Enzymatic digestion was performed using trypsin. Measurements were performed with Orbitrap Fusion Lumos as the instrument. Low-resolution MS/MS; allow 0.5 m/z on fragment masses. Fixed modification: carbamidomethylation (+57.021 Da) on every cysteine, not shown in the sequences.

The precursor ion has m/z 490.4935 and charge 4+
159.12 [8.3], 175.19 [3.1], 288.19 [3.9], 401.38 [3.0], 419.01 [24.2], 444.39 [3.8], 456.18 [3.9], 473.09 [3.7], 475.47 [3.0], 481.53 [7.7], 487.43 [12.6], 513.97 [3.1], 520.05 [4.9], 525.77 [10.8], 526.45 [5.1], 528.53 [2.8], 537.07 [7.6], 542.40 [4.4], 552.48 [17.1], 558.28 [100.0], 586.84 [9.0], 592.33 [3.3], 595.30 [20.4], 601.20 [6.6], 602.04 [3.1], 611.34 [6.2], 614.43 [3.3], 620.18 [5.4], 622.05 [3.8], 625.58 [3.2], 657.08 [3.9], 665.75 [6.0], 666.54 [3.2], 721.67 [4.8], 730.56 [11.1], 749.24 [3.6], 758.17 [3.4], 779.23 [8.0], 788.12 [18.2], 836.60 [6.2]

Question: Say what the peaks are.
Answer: [(175.19, "y1"), (537.07, "y9²⁺"), (730.56, "y12²⁺"), (487.43, "y12³⁺"), (788.12, "y13²⁺"), (525.77, "y13³⁺"), (836.60, "y14²⁺"), (558.28, "y14³⁺"), (159.12, "b2"), (288.19, "b3"), (595.30, "y15-H2O³⁺ or y15-NH3³⁺")]

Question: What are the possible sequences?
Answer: TGEPDEEEGTLRNSIRR - high

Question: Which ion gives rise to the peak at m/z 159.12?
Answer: m/z: 159.12 | Ion: b2 | Description: the first 2 residues (TG), charge 1+

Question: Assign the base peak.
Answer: The peak at m/z 558.28 belongs to y14³⁺, i.e. the last 14 residues (PDEEEGTLRNSIRR), charge 3+.

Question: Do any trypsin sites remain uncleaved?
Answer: The number of missed sites is 2: after R12 and R16.